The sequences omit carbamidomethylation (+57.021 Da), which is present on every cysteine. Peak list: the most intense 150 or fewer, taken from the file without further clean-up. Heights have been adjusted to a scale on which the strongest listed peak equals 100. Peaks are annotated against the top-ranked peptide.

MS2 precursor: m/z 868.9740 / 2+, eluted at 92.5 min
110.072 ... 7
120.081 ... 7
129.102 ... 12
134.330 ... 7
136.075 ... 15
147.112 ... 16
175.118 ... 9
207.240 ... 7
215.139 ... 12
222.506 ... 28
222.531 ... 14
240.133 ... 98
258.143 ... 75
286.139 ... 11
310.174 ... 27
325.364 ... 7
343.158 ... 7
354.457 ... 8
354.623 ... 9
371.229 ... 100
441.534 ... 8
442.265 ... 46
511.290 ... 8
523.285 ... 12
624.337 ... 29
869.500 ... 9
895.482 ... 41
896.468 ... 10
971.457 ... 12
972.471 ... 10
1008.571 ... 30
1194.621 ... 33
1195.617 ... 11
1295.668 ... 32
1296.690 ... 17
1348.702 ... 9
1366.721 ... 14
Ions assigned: 129.102 (y1-H2O), 136.075 (imm. Y), 147.112 (y1), 215.139 (int TL), 240.133 (b2-H2O), 258.143 (b2), 310.174 (y2), 371.229 (b3), 442.265 (b4), 523.285 (y4), 624.337 (y5), 895.482 (y8), 1008.571 (y9), 1194.621 (y11), 1195.617 (y11 M+1), 1295.668 (y12), 1348.702 (y13-H2O), 1366.721 (y13)
Rank 1: [Carbamyl]-TILATGELGTLTNVYK (99%)
Mods: carbamylation on the N-terminus
Error: -1.2 ppm
Backbone bonds with an ion: 10 of 15
From protein: Deoxyribose-phosphate aldolase (DERA, Q9Y315)
Location: 189-204
Neutral mass: 1735.933 Da

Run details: The sample was prepared from Homo sapiens. Sample conditions: material: liver tissue; method: LC-MS/MS, Q Exactive HF. Digest: trypsin. Fragmentation: HCD.